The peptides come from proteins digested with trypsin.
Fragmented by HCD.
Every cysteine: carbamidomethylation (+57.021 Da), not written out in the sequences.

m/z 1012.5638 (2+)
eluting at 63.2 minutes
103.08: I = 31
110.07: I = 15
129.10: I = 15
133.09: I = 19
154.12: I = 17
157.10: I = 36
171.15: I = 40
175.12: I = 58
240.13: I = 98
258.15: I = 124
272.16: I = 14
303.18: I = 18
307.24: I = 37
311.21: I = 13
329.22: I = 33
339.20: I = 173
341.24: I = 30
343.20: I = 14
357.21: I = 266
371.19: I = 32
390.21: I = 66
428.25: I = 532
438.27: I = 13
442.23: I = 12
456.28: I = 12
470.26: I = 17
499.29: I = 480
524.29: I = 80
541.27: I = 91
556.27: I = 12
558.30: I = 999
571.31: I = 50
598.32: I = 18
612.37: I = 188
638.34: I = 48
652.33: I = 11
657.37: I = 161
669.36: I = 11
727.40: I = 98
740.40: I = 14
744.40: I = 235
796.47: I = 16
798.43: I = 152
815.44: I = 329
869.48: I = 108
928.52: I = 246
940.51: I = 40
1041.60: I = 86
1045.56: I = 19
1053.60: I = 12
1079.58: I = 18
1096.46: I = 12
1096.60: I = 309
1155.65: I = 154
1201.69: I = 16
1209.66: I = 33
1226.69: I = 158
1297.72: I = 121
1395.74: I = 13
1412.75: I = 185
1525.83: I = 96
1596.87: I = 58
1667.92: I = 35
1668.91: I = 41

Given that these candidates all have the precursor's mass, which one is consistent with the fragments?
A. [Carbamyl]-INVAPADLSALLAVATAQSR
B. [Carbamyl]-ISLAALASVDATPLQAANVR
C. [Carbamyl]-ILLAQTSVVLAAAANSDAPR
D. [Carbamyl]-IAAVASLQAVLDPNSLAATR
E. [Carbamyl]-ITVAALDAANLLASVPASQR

Candidate E, [Carbamyl]-ITVAALDAANLLASVPASQR. The counts of b and y ions that match are 3 for A, 10 for B, 2 for C, 2 for D and 26 for E.

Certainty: probable
Labelled peaks: a1 at 129.10, b1 at 157.10, y1 at 175.12, b2-18 at 240.13, b2 at 258.15, int(TVA) at 272.16, y2 at 303.18, a3 at 329.22, b3-18 at 339.20, int(TVAA) at 343.20, b3 at 357.21, int(AALD) at 371.19, y3 at 390.21, b4 at 428.25, b5 at 499.29, y5-17 at 541.27, y5 at 558.30, b6 at 612.37, y6 at 657.37, b7 at 727.40, y7 at 744.40, b8 at 798.43, y8 at 815.44, b9 at 869.48, y9 at 928.52, y10 at 1041.60, b11-17 at 1079.58, b11 at 1096.60, y11 at 1155.65, y12-17 at 1209.66, y12 at 1226.69, y13 at 1297.72, y14 at 1412.75, y15 at 1525.83, y16 at 1596.87, y17 at 1667.92, y17 isotope at 1668.91